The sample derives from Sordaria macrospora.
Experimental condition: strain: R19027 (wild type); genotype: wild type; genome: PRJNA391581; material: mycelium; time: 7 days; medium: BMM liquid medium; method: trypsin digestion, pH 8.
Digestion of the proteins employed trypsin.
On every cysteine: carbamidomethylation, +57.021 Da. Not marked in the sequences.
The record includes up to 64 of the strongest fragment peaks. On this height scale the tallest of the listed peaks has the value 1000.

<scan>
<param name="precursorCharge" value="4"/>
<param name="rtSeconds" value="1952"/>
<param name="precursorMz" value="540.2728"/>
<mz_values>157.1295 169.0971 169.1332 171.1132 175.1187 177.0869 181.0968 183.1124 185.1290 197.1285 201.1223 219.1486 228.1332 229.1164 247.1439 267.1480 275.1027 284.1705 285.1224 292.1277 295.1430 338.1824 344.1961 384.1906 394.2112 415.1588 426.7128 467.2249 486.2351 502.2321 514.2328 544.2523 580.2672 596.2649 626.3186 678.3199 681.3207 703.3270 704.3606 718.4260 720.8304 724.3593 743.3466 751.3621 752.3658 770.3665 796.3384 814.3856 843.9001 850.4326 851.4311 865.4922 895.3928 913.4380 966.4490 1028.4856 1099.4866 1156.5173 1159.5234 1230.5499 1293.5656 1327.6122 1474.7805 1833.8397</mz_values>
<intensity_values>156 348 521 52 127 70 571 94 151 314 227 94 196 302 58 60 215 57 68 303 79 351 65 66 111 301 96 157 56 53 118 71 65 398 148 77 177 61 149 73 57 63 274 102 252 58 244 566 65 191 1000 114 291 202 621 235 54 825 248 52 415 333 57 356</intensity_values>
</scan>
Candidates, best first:
1) KPVFFVFHGGSGSSKEEYR (prob. 0.99)
PTMs: none
Theoretical neutral mass: 2157.0643 Da
Precursor mass error: -1.0 ppm
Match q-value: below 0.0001
Precursor neutral mass: 2157.062 Da
Residues the ladder does not order: K1-V3, G10-S14
What each peak is: y1 (175.1187), b4-NH3^2 (228.1332), y2 (338.1824), int PVF (344.1961), int VFF (394.2112), y3 (467.2249), y4 (596.2649), b6 (718.4260), y13^2 (720.8304), y5 (724.3593), y14^2 (770.3665), y15^2 (843.9001), b7 (865.4922), y10 (1099.4866), y11 (1156.5173), y12 (1293.5656), y16 (1833.8397)